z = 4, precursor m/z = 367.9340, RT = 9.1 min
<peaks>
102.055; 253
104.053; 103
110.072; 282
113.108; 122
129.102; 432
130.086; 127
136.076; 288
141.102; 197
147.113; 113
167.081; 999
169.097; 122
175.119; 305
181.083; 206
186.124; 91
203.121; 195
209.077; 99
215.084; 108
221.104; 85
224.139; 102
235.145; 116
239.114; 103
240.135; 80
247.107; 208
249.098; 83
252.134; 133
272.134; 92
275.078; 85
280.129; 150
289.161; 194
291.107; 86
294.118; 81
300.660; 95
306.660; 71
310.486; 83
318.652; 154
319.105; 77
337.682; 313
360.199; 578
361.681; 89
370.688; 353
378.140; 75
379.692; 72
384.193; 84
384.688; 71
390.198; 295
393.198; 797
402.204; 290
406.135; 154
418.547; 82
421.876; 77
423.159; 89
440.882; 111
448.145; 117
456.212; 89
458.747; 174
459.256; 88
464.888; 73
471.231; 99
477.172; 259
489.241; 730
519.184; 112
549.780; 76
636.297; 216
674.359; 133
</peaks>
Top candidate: NTHEALEK(+57.02)EANR
How sure: fairly high, 90%
Modifications: carbamidomethylation on K8
Formula: C59H97N21O23
Calculated monoisotopic mass: 1467.7066 Da
Explained intensity: 37%
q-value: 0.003
Precursor neutral mass: 1467.707 Da
Order taken from the database: N1-T2, H3-A5
What each peak is: y1 = 175.119, y2 = 289.161, y3 = 360.199, y4 = 489.241, y5 = 674.359, y5++ = 337.682, y6++ = 402.204, y7++ = 458.747, y10+++ = 418.547, y2-NH3 = 272.134, y4-H2O = 471.231, y6-H2O++ = 393.198, y9-H2O++ = 549.780, imm(E) = 102.055, imm(H) = 110.072

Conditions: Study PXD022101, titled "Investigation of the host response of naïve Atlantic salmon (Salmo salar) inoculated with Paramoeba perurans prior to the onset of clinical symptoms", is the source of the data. The sample derives from Salmo salar. Recorded for this sample: material: blood serum. The peptides result from digestion with trypsin. Spectra were recorded on Q Exactive using HCD fragmentation.